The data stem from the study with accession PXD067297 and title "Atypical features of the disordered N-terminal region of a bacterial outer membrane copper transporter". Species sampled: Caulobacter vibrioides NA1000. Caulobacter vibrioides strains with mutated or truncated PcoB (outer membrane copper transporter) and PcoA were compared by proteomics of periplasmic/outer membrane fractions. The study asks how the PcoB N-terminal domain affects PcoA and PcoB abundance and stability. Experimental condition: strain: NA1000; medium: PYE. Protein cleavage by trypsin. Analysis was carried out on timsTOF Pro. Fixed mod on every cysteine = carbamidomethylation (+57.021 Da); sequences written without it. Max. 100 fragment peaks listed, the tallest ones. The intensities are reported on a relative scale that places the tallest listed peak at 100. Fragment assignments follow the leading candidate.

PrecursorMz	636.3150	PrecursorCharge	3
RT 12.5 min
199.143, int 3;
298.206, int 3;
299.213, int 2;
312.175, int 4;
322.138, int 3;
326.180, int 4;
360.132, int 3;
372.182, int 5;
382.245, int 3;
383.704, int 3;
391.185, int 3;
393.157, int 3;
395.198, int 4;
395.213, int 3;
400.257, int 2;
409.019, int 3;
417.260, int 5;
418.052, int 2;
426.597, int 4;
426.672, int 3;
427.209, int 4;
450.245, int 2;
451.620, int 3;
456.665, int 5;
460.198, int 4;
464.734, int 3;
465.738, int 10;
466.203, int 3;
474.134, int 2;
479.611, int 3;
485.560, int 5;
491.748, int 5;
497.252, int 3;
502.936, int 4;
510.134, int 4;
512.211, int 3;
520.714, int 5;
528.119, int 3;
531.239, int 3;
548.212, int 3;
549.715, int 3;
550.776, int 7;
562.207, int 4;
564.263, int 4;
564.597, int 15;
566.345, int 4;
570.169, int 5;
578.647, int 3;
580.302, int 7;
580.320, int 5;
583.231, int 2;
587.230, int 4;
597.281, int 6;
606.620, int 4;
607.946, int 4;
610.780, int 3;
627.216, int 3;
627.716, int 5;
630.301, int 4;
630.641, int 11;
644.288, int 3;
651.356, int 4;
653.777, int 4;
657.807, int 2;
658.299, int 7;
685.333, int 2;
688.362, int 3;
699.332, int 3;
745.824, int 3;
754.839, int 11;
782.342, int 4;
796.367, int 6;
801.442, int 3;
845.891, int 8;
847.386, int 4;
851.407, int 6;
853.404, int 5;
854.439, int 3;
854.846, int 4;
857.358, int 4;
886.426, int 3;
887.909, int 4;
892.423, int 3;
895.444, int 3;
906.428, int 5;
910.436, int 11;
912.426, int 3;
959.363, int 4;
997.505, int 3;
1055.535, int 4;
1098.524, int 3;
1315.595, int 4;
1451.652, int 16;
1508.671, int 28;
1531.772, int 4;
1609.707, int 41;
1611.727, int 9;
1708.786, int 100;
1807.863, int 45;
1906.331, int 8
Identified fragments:
1708.786	y16
1807.863	y17
1609.707	y15
1508.671	y14
1451.652	y13
630.641	precursor-NH3(3+)
754.839	y14(2+)
910.436	y8
845.891	y16-H2O(2+)
796.367	y15-H2O(2+)
853.404	y7
580.320	y4
417.260	y3
326.180	y5(2+)
651.356	y5
630.301	precursor-H2O(3+)
427.209	y7(2+)
745.824	y14-H2O(2+)
892.423	y8-H2O
895.444	y17-H2O(2+)
1098.524	y10
199.143	b2
997.505	b10
657.807	y12(2+)
Call: VVVTGHTDTSGSDAYNRK 0.99
Modifications: none; Chemical formula: C79H127N25O30; Matched intensity: 52%; Protein's organism: Caulobacter vibrioides; Precursor neutral mass: 1905.923 Da